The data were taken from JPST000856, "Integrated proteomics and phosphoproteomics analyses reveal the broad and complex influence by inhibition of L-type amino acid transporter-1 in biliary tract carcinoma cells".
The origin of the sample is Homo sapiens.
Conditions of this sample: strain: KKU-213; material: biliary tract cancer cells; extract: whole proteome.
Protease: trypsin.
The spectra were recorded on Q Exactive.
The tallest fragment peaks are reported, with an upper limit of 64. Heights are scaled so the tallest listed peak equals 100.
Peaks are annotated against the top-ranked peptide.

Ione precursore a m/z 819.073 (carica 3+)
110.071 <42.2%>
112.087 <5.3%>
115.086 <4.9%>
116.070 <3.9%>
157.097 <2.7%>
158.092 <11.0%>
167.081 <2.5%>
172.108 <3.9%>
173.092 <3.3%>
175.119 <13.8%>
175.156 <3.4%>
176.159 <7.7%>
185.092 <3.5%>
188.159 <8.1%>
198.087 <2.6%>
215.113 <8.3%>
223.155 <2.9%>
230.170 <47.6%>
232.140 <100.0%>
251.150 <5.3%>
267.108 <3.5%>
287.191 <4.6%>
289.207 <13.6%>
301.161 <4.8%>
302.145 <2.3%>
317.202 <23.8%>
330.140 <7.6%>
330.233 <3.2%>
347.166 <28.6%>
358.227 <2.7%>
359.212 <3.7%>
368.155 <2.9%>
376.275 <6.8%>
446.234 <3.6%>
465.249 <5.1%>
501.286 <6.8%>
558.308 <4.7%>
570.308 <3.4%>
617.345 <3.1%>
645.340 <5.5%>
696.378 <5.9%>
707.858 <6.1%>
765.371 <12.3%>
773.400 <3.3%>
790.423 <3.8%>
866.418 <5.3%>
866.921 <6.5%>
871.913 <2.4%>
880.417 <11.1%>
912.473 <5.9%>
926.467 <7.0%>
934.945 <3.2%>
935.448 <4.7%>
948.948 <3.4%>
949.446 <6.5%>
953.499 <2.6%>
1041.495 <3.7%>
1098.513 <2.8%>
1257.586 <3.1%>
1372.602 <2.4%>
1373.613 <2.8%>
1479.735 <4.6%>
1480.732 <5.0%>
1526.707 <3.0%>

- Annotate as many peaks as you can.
  175.12 y1
232.14 y2
347.17 y3
446.23 y4
696.38 y6
926.47 y8
1041.50 y9
1526.71 y14
949.45 y17^2
317.20 b1
501.29 b3
558.31 b4
645.34 b5
773.40 b6
465.25 b7^2
707.86 b12^2
765.37 b13^2
880.42 b15^2
948.95 b16^2
158.09 y1-17
215.11 y2-17
330.14 y3-17
912.47 b7-17
289.21 a1
617.35 a5
157.10 internal PS-28
167.08 internal PS-18
185.09 internal PS
223.16 internal HL-28
251.15 internal HL
267.11 internal EH
368.16 internal TEH
110.07 H immonium
112.09 R-17 immonium
230.17 cleaved tag

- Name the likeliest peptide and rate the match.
  [+229.1629]-SPSGSQRPSVSDDTEHLVN[+0.9840]GR, secure

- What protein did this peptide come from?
  Isoform Beta-4A of Integrin beta-4 (ITGB4, P16144-2), residues 1356 to 1376 (shared; other genes: 2).

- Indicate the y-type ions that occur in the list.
  y1, y2, y3, y4, y6, y8, y9, y14 and y17.

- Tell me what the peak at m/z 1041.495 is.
  Identity of m/z 1041.495: y9 - the last 9 residues (DTEHLVNGR), charge 1+.